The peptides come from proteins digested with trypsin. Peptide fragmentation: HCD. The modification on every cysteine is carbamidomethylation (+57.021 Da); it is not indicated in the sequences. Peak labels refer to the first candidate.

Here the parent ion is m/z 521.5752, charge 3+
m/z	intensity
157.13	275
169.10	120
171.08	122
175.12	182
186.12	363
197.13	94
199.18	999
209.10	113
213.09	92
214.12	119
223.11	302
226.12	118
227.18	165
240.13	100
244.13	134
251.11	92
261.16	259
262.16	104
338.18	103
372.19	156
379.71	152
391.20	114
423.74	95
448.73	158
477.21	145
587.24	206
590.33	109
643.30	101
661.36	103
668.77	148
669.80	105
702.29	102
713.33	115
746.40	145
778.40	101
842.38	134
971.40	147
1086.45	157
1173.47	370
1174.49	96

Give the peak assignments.
y5 (713.33) | y6 (842.38) | y7 (971.40) | y8 (1086.45) | y9 (1173.47) | y9^2 (587.24) | y10^2 (668.77) | b2 (227.18) | y7-H2O^2 (477.21) | a2 (199.18)

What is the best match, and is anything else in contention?
1. LIYSDEECDKYK 99%